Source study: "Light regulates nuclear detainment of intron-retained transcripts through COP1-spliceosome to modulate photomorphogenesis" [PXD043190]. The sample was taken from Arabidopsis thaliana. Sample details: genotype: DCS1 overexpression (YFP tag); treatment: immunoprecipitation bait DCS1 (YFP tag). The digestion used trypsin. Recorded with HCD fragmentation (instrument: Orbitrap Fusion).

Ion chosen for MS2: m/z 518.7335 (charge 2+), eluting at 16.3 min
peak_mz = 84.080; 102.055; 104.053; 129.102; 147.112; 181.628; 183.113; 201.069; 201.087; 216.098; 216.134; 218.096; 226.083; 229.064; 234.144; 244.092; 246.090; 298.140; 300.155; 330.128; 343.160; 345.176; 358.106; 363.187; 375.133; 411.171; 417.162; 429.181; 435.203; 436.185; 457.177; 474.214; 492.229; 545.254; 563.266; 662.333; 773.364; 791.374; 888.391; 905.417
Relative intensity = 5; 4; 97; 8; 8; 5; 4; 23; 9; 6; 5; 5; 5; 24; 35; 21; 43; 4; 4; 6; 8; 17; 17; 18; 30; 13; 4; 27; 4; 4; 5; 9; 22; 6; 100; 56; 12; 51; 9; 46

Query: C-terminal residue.
Lysine (K).

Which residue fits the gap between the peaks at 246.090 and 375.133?
Observed 129.043, residue mass 129.043, matched to glutamate (E).

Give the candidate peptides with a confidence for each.
MNEVAEESK [99%]

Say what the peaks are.
84.080  imm K-NH3
102.055  imm E
104.053  imm M
129.102  y1-H2O
147.112  y1
201.087  AE internal
216.098  NE-CO internal
216.134  y2-H2O
218.096  a2
226.083  NE-H2O internal
229.064  b2-NH3
234.144  y2
244.092  NE internal
246.090  b2
300.155  EVA internal
330.128  AEE internal
343.160  NEV internal
345.176  y3-H2O
358.106  b3-NH3
363.187  y3
375.133  b3
417.162  AEES internal
457.177  b4-NH3
474.214  y4-H2O
492.229  y4
545.254  y5-H2O
563.266  y5
662.333  y6
773.364  y7-H2O
791.374  y7
888.391  y8-NH3
905.417  y8

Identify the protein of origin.
Heat shock 70 kDa protein 7, chloroplastic (HSP70-7, Q9LTX9), residues 153 to 161; it is shared, with other genes numbering 2.